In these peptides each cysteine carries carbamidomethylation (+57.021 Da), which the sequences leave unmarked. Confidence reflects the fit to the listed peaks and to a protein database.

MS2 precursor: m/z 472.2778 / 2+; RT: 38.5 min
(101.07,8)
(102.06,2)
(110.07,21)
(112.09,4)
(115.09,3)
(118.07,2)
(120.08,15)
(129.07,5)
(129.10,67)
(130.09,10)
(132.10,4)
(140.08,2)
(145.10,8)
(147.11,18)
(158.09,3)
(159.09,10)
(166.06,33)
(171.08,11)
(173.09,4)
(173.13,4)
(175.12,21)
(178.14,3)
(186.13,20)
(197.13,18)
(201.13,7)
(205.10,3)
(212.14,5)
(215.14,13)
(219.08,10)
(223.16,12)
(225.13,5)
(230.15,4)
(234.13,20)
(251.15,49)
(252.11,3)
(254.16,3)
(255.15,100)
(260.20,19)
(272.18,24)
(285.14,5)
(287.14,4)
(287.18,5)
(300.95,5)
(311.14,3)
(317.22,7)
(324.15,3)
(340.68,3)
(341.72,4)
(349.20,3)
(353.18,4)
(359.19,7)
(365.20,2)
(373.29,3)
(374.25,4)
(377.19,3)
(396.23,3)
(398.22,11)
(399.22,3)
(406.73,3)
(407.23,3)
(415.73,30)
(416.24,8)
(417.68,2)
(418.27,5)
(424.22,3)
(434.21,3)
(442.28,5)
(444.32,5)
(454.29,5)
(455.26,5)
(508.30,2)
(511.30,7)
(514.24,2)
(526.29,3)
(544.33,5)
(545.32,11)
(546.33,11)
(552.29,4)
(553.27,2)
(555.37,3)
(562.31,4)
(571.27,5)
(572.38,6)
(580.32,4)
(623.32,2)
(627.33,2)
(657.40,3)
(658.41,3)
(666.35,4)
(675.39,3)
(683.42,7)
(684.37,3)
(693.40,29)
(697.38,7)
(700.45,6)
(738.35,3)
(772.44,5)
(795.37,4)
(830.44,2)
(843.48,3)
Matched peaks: y1 147.11; y2 260.20; y5 546.33; y6 693.40; y7²⁺ 415.73; b2 251.15; b3 398.22; b7²⁺ 399.22; y1-H2O 129.10; y1-NH3 130.09; y6-H2O 675.39; y7-H2O²⁺ 406.73; y7-NH3²⁺ 407.23; b6-H2O 666.35; a2 223.16; internal FANT 434.21; imm H 110.07; imm F 120.08
Assignment: LHFANTLK
Probability correct: 95%
Modifications: none
Formula: C44H70N12O11
Calculated monoisotopic mass: 942.5287 Da
Mass error: +13.1 ppm
Bond coverage: 5 of 7
Order not fixed by the main ion series: A4-T6
Probably co-isolated: TANIPMAVK, charge 2, m/z 472.77; its peaks: b2 173.09; b3 287.14; y3 317.22; y5 545.32; y7 772.44; y8 843.48

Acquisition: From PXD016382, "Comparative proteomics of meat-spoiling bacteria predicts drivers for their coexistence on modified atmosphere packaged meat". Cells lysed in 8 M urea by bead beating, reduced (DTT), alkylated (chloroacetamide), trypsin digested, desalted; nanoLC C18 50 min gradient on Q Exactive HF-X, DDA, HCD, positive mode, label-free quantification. Sample details: material: bacterial cells; medium: meat simulation medium; time: exponential growth phase. Digest: trypsin. The peptide ions were fragmented by HCD; the mass spectrometer was Q Exactive HF-X.